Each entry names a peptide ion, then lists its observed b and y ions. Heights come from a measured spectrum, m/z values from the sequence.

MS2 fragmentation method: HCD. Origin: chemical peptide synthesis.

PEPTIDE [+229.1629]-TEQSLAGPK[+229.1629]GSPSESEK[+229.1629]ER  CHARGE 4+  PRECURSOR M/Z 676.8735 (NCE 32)
'175.119': 1 = y1
'439.251': 2 = y5^2
'597.000': 1 = y12^3
'616.007': 2 = y13^3
'677.381': 100 = y15^3
'844.125': 3 = b18^3
'914.496': 1 = b14^2

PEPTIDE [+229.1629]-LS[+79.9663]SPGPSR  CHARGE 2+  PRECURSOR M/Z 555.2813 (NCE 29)
'175.119': 32 = y1
'343.254': 20 = b1
'359.204': 6 = y3
'416.225': 9 = y4
'510.253': 32 = b2
'513.278': 78 = y5
'597.285': 15 = b3
'600.310': 100 = y6
'694.337': 5 = b4
'751.359': 12 = b5
'767.308': 5 = y7
'935.444': 5 = b7

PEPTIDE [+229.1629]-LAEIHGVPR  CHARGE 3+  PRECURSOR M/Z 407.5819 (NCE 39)
'175.119': 14 = y1
'272.172': 22 = y2
'283.164': 36 = y5^2
'343.254': 27 = b1
'371.240': 6 = y3
'397.242': 5 = b5^2
'414.291': 47 = b2
'425.753': 5 = b6^2
'428.262': 94 = y4
'543.334': 100 = b3
'565.320': 22 = y5
'656.418': 16 = b4
'678.405': 3 = y6
'807.447': 1 = y7
'878.484': 2 = y8

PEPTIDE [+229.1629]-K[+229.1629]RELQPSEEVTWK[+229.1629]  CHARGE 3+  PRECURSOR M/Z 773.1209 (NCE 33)
'372.268': 20 = b2^2
'376.276': 80 = y1
'436.790': 26 = b3^2
'493.332': 20 = b4^2
'557.361': 72 = b5^2
'562.355': 59 = y2
'605.887': 11 = b6^2
'649.403': 17 = b7^2
'663.403': 83 = y3
'713.925': 61 = b8^2
'762.471': 54 = y4
'778.446': 100 = b9^2
'827.980': 50 = b10^2
'878.504': 37 = b11^2
'891.514': 33 = y5
'971.544': 15 = b12^2
'1020.556': 9 = y6
'1113.714': 22 = b5
'1204.641': 37 = y8

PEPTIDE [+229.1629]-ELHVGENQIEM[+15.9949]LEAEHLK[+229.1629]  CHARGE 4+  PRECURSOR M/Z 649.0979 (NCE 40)
'305.182': 66 = b3^2
'313.713': 24 = y3^2
'354.716': 8 = b4^2
'359.213': 44 = b1
'376.276': 100 = y1
'378.234': 3 = y4^2
'383.226': 18 = b5^2
'413.753': 8 = y5^2
'447.748': 21 = b6^2
'472.297': 93 = b2
'478.274': 5 = y6^2
'489.360': 85 = y2
'504.769': 32 = b7^2
'534.816': 6 = y7^2
'568.799': 52 = b8^2
'608.334': 3 = y8^2
'609.356': 80 = b3
'625.341': 14 = b9^2
'626.419': 43 = y3
'672.855': 4 = y9^2
'689.862': 14 = b10^2
'708.424': 17 = b4
'729.397': 2 = y10^2
'755.461': 16 = y4
'763.380': 6 = b11^2
'765.446': 7 = b5
'826.498': 23 = y5
'884.443': 1 = b13^2
'894.488': 10 = b6
'955.541': 15 = y6
'1008.531': 5 = b7
'1068.625': 8 = y7
'1136.590': 3 = b8

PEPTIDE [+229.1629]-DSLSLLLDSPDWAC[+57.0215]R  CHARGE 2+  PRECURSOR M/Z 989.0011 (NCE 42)
'175.119': 32 = y1
'335.150': 9 = y2
'345.197': 48 = b1
'406.187': 12 = y3
'432.229': 50 = b2
'545.313': 29 = b3
'592.266': 100 = y4
'632.345': 56 = b4
'707.293': 4 = y5
'745.429': 36 = b5
'804.346': 8 = y6
'858.513': 21 = b6
'891.378': 45 = y7
'971.597': 4 = b7
'1006.405': 4 = y8
'1086.624': 10 = b8
'1119.489': 3 = y9
'1173.656': 2 = b9
'1232.573': 2 = y10
'1345.657': 1 = y11
'1385.736': 1 = b11
'1432.689': 2 = y12
'1632.805': 1 = y14

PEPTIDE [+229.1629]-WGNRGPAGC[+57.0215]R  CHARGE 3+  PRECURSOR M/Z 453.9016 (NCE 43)
'175.119': 100 = y1
'280.634': 7 = y5^2
'335.150': 4 = y2
'372.211': 10 = b4^2
'392.171': 18 = y3
'400.722': 9 = b5^2
'416.250': 18 = b1
'463.208': 31 = y4
'472.728': 10 = y9^2
'473.271': 18 = b2
'484.767': 6 = b7^2
'513.278': 17 = b8^2
'560.261': 27 = y5
'587.314': 17 = b3
'593.293': 7 = b9^2
'617.282': 42 = y6